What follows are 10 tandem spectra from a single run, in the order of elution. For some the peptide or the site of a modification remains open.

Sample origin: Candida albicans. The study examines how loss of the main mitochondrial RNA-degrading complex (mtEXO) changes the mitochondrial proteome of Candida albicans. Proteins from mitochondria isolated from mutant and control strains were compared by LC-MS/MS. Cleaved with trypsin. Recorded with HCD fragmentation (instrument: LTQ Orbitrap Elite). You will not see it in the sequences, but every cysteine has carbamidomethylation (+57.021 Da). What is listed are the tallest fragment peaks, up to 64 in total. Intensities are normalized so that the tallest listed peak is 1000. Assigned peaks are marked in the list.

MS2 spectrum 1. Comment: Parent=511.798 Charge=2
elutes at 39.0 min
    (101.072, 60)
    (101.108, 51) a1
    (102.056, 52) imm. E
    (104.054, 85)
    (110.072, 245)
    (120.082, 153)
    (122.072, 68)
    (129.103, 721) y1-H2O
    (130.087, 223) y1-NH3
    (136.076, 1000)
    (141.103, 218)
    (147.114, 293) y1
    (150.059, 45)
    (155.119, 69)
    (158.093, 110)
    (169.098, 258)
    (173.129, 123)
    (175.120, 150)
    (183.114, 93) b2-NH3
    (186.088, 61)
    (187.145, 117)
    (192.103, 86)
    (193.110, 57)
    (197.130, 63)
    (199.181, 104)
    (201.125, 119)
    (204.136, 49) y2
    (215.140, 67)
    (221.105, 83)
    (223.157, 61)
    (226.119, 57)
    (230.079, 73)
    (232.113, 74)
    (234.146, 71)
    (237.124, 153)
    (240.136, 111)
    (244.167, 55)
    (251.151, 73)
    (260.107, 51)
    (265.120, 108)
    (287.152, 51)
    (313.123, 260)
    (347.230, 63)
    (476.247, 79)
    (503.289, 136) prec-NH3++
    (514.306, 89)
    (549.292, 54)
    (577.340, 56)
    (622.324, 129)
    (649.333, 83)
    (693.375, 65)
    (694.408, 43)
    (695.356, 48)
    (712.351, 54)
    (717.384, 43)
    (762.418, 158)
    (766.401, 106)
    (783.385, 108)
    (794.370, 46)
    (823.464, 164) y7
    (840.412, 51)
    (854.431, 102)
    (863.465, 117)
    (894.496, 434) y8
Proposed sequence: KAEEILLGK with a sodium ion in place of a proton (+21.982 Da) (unlocalised), fairly confident

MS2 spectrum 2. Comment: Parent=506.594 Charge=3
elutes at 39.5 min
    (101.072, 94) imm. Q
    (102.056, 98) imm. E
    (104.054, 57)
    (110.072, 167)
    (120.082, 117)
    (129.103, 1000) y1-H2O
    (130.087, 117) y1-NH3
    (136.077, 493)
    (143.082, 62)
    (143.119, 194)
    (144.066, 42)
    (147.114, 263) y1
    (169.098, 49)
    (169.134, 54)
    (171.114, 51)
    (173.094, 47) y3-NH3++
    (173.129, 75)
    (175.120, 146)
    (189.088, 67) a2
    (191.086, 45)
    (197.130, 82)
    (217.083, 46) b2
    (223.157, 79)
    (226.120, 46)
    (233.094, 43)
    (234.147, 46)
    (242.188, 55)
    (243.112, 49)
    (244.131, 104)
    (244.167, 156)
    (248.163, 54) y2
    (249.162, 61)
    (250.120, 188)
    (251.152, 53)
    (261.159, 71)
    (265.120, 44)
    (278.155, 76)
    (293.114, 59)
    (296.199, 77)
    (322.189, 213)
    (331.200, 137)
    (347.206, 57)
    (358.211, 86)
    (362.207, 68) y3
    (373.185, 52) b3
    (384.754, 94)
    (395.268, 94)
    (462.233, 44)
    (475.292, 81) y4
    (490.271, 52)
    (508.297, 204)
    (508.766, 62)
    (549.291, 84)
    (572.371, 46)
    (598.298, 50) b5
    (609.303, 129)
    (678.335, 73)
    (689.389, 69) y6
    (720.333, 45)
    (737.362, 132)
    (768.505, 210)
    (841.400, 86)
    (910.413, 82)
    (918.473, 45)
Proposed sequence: DTRPQTEDVLNTK with an M+1 precursor, fairly confident

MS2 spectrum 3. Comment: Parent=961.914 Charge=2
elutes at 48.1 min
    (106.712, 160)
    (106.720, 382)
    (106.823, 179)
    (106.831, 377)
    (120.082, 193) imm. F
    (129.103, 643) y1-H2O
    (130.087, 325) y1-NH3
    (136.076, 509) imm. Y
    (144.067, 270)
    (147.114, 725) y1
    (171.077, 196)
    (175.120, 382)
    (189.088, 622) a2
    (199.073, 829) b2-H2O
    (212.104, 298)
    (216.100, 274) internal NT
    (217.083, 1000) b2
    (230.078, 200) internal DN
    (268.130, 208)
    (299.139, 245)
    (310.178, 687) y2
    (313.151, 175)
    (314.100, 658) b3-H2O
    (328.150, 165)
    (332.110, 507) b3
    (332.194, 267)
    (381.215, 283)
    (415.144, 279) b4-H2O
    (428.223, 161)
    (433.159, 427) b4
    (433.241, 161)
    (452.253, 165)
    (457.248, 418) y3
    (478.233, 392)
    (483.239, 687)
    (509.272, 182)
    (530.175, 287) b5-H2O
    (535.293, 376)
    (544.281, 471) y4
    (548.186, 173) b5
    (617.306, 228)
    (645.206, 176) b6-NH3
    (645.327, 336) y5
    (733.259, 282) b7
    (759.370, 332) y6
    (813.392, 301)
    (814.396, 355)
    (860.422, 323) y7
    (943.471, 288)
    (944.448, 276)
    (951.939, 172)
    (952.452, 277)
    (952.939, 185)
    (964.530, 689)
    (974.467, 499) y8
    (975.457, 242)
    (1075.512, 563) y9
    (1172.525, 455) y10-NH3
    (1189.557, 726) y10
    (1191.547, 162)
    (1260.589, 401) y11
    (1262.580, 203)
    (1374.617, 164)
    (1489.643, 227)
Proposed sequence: DTDTDNANTNTNTSFYK with an M+1 precursor, confident

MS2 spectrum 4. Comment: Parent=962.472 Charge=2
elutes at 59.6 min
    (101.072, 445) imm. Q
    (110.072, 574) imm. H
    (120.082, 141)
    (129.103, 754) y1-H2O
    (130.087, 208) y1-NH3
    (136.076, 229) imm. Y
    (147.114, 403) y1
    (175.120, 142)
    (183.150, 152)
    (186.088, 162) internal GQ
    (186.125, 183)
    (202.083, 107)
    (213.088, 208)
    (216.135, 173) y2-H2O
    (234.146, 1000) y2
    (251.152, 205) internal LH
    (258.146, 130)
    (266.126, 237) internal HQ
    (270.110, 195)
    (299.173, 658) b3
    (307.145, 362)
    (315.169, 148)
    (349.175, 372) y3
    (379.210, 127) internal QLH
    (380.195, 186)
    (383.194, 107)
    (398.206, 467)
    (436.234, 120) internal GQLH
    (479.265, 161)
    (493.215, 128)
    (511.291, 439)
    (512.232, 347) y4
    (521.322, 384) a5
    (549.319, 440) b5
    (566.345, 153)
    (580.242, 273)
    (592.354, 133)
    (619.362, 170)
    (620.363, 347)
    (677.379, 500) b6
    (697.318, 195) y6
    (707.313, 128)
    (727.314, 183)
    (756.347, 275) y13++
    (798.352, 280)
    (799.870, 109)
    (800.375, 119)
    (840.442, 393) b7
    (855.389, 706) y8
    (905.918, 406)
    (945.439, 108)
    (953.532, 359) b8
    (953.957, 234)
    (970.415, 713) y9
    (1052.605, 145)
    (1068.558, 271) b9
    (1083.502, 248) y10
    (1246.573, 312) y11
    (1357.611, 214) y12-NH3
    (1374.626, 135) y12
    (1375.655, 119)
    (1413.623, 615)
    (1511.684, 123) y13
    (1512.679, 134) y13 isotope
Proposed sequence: IGQLHQYLN[Deamidated]GTGQYDSK with an M+1 precursor, fairly confident

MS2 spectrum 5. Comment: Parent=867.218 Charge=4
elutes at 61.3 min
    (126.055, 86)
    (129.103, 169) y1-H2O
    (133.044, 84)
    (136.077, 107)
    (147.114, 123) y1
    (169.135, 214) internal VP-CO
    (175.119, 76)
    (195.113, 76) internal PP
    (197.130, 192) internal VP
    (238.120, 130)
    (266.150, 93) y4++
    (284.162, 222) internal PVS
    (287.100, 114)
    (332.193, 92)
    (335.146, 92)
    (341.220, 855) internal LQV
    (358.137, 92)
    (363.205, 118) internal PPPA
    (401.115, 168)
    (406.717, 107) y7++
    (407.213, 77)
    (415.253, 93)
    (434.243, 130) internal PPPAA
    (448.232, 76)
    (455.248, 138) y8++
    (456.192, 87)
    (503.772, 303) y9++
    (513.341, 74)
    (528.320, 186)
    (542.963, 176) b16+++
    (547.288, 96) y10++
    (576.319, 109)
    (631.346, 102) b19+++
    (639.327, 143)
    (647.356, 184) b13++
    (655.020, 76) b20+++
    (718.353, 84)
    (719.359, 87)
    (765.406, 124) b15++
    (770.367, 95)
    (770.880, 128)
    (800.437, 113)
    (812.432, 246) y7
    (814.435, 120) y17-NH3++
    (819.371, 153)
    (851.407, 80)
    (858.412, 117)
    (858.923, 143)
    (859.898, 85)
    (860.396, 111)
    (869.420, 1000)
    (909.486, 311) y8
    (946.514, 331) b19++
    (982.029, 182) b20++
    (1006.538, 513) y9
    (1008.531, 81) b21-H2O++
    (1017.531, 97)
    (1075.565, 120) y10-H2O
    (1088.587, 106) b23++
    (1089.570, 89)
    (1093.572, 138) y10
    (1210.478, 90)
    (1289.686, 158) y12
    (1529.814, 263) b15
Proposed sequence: TALQVNKPAADSPHVPPPAAAAAPVSPPPPSQQQK with an M+1 precursor, fairly confident

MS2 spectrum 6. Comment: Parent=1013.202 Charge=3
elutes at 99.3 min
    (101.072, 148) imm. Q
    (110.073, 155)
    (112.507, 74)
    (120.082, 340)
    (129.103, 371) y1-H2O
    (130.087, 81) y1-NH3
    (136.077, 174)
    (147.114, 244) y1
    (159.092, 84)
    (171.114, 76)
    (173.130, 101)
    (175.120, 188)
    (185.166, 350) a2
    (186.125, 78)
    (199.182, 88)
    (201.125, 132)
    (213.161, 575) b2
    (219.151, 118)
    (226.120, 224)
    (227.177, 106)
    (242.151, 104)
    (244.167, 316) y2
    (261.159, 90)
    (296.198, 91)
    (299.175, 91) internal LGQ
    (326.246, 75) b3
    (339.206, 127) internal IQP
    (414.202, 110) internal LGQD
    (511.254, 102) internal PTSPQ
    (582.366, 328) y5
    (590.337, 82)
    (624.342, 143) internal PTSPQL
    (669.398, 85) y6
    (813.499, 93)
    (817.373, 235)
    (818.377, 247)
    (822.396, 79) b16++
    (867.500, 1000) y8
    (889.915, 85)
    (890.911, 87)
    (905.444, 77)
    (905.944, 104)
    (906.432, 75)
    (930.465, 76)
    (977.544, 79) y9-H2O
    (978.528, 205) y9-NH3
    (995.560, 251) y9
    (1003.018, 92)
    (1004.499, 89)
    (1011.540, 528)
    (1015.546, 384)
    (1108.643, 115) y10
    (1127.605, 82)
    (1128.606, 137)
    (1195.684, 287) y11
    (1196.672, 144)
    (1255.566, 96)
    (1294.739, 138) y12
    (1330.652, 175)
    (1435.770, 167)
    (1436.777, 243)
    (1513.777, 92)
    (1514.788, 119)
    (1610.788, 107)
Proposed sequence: VLLGQDVDAESKDESGVVSIQPTSPQLPK with an M+1 precursor, fairly confident

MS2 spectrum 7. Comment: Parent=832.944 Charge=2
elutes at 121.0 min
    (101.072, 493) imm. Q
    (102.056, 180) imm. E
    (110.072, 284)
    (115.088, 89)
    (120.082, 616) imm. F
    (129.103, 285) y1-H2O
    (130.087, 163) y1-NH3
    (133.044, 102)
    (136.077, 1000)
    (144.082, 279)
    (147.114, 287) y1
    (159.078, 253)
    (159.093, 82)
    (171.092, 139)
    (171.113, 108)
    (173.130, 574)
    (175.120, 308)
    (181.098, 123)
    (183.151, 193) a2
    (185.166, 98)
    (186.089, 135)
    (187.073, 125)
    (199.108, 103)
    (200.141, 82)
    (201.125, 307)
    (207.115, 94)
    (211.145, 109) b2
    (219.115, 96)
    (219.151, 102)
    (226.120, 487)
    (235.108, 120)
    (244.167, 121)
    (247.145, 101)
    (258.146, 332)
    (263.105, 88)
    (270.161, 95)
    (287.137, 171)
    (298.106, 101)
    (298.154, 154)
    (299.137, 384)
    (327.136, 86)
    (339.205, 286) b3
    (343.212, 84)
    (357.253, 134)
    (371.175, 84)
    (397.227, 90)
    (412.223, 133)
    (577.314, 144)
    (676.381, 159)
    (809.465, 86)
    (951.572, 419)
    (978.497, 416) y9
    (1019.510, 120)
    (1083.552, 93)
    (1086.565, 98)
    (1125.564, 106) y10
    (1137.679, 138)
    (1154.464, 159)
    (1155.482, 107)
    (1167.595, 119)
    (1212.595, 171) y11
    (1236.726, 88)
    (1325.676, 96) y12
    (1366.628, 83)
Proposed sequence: LPQLSFPSVENASFK with an M+1 precursor, fairly confident

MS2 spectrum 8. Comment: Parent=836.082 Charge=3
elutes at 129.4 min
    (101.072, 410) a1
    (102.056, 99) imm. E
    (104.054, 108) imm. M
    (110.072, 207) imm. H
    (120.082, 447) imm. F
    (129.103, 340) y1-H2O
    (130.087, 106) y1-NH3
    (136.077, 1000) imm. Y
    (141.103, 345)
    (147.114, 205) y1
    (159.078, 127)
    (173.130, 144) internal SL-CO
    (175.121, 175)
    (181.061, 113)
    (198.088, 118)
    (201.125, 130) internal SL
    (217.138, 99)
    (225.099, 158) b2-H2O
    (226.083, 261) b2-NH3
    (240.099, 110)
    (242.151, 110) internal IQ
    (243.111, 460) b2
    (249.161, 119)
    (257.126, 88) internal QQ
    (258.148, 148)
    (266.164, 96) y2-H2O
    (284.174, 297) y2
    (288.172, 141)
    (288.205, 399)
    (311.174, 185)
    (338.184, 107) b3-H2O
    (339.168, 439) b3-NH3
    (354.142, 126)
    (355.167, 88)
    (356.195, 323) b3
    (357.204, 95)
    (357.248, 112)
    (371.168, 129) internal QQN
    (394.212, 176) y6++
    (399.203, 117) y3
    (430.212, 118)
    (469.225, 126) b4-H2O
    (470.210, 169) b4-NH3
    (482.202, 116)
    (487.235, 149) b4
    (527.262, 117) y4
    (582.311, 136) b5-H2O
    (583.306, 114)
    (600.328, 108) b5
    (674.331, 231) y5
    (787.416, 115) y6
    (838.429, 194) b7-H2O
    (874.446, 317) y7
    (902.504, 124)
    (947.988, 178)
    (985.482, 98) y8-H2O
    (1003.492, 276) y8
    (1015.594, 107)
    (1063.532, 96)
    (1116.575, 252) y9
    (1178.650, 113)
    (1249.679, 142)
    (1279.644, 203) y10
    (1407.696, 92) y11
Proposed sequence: QNLMIQQNQQYLESLFQDHK with an M+1 precursor, fairly confident

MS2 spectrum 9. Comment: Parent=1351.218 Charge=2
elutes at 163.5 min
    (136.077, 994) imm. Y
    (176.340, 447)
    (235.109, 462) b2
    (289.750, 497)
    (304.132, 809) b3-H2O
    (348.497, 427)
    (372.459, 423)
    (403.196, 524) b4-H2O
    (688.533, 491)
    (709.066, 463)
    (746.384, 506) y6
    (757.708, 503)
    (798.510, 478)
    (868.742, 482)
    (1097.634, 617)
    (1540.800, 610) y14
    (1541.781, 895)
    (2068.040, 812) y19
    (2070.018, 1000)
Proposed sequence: YASVVIPSTELPESPTVAIANWIDK with an M+1 precursor, tentative

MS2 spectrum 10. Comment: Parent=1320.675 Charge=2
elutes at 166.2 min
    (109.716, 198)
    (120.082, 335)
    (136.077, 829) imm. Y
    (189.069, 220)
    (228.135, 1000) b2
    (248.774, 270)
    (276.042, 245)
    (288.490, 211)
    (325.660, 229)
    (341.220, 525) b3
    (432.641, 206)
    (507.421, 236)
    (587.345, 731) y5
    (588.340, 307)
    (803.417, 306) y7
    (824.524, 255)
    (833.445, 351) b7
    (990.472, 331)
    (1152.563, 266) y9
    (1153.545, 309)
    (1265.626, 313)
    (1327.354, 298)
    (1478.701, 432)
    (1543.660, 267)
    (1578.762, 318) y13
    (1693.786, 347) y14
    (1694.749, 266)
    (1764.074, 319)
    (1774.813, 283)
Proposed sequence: LNLYSELIDTPDLYWSEPTLEK with an M+1 precursor, fairly confident